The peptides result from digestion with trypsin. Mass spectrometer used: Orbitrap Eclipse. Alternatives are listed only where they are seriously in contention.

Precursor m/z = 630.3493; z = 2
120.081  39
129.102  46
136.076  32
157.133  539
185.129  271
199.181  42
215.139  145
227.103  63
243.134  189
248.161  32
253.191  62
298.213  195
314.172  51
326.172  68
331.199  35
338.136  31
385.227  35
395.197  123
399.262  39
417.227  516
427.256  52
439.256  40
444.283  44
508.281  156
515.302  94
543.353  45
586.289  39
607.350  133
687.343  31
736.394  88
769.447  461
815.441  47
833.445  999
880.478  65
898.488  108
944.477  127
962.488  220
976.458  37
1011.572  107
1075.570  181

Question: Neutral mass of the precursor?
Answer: 1258.684 Da, calculated as (m/z − 1.00728) × 2.

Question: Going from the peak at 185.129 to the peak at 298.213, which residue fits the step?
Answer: That is a gap of 113.084, so it matches leucine or isoleucine (L/I) (residue mass 113.084).

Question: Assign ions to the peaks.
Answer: 248.161 = y2 +TK; 395.197 = y3 +M[Oxidation]; 508.281 = y4 +L; 607.350 = y5 +V; 736.394 = y6 +E; 833.445 = y7 +P; 417.227 = y7 2+; 962.488 = y8 +E; 1075.570 = y9 +I; 185.129 = b2 +AI; 298.213 = b3 +I; 427.256 = b4 +E; 129.102 = y1-H2O; 331.199 = y3-CH4SO; 444.283 = y4-CH4SO; 543.353 = y5-CH4SO; 769.447 = y7-CH4SO; 815.441 = y7-H2O; 385.227 = y7-CH4SO 2+; 898.488 = y8-CH4SO; 944.477 = y8-H2O; 1011.572 = y9-CH4SO; 157.133 = a2; 399.262 = a4; 215.139 = internal IE-CO; 227.103 = internal EP; 243.134 = internal IE; 326.172 = internal PEV; 439.256 = internal PEVL; 586.289 = internal PEVLM[Oxidation]; 687.343 = internal PEVLM[Oxidation]T

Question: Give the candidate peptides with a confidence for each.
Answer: AIIEPEVLM[Oxidation]TK (confident)

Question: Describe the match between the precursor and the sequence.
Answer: The error is -0.2 ppm relative to the theoretical m/z of 630.3494.